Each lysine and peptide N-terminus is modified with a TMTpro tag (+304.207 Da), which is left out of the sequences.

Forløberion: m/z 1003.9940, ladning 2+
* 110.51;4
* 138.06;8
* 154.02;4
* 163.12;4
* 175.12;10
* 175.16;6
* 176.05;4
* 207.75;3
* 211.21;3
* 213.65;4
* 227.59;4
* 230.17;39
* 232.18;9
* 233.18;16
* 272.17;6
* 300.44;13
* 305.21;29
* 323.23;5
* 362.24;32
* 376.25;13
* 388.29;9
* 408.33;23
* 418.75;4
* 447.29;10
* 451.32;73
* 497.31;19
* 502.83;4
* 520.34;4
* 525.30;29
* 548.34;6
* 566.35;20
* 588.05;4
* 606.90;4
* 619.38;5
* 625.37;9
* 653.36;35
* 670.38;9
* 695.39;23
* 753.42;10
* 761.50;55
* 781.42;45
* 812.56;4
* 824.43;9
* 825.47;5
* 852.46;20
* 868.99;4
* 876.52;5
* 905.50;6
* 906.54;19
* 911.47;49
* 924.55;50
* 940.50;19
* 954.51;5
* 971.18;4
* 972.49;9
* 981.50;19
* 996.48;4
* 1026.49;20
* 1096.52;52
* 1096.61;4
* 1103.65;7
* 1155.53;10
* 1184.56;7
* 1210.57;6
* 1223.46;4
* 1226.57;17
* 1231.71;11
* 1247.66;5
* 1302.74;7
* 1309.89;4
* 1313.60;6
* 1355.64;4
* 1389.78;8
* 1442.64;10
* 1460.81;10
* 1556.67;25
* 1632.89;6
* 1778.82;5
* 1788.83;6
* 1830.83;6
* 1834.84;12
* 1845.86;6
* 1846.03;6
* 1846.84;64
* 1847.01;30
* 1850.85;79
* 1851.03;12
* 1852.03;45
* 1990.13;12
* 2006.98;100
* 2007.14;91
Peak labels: 451.32 [y1 +K], 566.35 [y2 +D], 695.39 [y3 +E], 824.43 [y4 +E], 911.47 [y5 +S], 1026.49 [y6 +D], 1155.53 [y7 +E], 1226.57 [y8 +A], 362.24 [b1 +G], 525.30 [b2 +Y], 653.36 [b3 +Q], 781.42 [b4 +Q], 852.46 [b5 +A], 981.50 [b6 +E], 1096.52 [b7 +D], 1556.67 [b11], 548.34 [y2-H2O], 497.31 [a2], 625.37 [a3], 753.42 [a4], 2006.98 [parent], 305.21 [intact tag]
Proposed peptide: GYQQAEDSEEDK
ID confidence: 99%
Modified residues: only the fixed ones
Monoisotopic mass: 2005.9726 Da
Error: +0.4 ppm
Backbone bonds with an ion: 11 of 11
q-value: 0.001
From protein: Palmdelphin (PALMD, Q9NP74)
Species: Homo sapiens
Termini: one end was not made by the enzyme

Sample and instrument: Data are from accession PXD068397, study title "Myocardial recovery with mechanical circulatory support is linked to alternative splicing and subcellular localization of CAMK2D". The sample originates from Homo sapiens. Cleavage enzyme: trypsin. Spectra from Q Exactive HF-X. Fragment peaks have been charge-reduced to 1+ wherever their charge could be determined.